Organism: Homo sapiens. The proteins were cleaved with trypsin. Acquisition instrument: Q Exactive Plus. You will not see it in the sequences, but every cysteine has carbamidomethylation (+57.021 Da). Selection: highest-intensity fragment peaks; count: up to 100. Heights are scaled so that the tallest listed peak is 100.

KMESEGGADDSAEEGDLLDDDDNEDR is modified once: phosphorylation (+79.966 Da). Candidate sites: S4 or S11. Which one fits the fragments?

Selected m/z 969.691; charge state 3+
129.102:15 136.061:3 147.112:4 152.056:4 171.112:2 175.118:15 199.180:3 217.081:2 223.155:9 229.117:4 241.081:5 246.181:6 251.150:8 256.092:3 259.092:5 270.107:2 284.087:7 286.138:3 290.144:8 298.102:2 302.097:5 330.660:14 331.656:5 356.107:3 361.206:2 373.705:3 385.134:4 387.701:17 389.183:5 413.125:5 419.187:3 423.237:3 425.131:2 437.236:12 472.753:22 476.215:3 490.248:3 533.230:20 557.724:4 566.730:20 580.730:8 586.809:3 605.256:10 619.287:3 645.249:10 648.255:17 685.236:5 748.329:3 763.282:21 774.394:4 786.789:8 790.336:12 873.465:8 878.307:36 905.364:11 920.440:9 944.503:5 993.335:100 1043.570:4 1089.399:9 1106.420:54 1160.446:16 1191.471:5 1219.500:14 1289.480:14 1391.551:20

Localization to S11 is in line with b5 at 605.256, b8 at 790.336 and b9 at 905.364; localization to S4 is not. Localized to S11: KMESEGGADDS(ph)AEEGDLLDDDDNEDR.

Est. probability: 99%
Matched peaks:
- y1, 175.12
- y2, 290.14
- y3, 419.19
- y4, 533.23
- y5, 648.26
- y6, 763.28
- y7, 878.31
- y8, 993.34
- y9, 1106.42
- y10, 1219.50
- y12, 1391.55
- b3, 389.18
- b4, 476.22
- b5, 605.26
- b8, 790.34
- b9, 905.36
- b6-NH3, 645.25
- b12-H3PO4, 1160.45
- b12-H3PO4^2, 580.73
- b13-H3PO4, 1289.48
- b13-H2O^2, 685.24
- int(ES), 217.08
- int(DL), 229.12
- int(EE-H2O), 241.08
- int(EE), 259.09
- int(GDL), 286.14
- int(ADD), 302.10